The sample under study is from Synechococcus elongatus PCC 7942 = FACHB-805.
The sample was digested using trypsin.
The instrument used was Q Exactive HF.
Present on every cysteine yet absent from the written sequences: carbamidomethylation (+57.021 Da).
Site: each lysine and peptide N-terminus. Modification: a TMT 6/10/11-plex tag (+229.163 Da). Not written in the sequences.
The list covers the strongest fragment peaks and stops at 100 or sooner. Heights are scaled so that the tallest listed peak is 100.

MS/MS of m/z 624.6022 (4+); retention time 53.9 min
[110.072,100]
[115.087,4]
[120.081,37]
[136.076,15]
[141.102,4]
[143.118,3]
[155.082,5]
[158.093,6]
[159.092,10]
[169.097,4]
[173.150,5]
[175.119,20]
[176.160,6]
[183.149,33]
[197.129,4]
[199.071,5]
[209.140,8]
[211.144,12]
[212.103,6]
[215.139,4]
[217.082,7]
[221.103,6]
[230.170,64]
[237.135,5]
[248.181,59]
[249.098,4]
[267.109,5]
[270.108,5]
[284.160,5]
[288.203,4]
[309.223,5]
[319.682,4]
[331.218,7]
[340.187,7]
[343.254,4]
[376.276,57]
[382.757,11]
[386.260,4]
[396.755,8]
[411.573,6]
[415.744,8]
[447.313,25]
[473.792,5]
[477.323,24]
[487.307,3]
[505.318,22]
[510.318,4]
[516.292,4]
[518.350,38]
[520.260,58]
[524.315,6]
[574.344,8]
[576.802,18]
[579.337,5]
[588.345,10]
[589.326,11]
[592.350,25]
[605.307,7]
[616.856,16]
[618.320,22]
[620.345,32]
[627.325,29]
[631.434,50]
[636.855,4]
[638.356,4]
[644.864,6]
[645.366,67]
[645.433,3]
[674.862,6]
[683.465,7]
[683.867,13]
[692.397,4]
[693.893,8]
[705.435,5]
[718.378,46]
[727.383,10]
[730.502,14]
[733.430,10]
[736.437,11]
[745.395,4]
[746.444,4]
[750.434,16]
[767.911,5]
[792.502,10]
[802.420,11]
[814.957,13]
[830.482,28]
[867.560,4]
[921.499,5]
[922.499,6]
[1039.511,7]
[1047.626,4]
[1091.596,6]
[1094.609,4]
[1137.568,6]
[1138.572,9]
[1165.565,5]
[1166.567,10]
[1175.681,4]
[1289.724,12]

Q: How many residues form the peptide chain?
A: Residue count: 18.

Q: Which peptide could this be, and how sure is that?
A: HRDTNADITLSVLPIDEK
Assignment confidence: high
Runners-up: n/a

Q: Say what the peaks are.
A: {"110.072": "imm H", "230.170": "whole tag", "520.260": "b7++", "376.276": "y1+", "718.378": "b11-H2O++", "620.345": "y3+", "627.325": "b9++", "830.482": "y5+", "618.320": "b9-H2O++", "505.318": "y2+", "576.802": "b8++", "683.867": "b10++", "733.430": "y4+", "727.383": "b11++", "415.744": "y5++", "1039.511": "b7+", "674.862": "b10-H2O++", "767.911": "b12-H2O++", "319.682": "b3++", "638.356": "b3+", "487.307": "y2-H2O+"}

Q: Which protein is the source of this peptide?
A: Glucose-1-phosphate adenylyltransferase (glgC, Q31QN4), residues 140 to 157.

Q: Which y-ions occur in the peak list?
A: y1, y2, y3, y4 and y5.

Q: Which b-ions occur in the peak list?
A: b3, b7, b8, b9, b10 and b11.